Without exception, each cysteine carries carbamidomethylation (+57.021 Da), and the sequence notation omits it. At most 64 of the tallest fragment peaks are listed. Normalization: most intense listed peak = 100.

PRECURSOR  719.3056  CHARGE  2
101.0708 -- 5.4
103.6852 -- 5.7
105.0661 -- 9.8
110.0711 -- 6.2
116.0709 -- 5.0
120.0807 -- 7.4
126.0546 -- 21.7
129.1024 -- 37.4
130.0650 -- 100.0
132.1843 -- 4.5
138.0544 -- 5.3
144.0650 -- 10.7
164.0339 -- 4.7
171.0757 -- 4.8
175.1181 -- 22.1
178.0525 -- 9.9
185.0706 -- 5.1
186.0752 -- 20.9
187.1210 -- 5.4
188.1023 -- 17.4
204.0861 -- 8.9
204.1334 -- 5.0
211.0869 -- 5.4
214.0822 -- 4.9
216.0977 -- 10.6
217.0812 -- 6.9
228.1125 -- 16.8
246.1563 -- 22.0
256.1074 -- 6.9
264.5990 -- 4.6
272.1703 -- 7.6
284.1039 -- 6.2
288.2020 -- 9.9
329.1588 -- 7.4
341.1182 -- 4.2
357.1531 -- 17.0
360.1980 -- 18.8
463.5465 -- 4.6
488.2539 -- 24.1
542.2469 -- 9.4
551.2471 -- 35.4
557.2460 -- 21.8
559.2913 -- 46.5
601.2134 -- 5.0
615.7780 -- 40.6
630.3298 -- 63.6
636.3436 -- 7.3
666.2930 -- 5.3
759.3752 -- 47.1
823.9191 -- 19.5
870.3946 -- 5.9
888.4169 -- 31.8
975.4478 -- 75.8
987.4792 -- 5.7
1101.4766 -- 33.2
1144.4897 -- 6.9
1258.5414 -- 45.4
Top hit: (ac)-M(ox)SWSEEAAQNAR
Posterior probability: 99%
PTMs: acetylation on the N-terminus and oxidation on M1
Chemical formula: C58H88N18O23S
Calculated mass: 1436.5990 Da
Error: -1.7 ppm
Intensity explained: 41%
Bond coverage: 9 of 11
From protein: Cysteine-rich secretory protein 1 (CRISP1, P54107)
Position in protein: 65-76
Assignments: 101.07 Imm-Q; 175.12 y1; 217.08 internal SE; 246.16 y2; 360.20 y3; 488.25 y4; 559.29 y5; 615.78 y11-18^2+; 630.33 y6; 759.38 y7; 870.39 y8-18; 888.42 y8; 975.45 y9; 1144.49 y10-17

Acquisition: The sample derives from Homo sapiens. enzyme=trypsin. Fragmentation: HCD.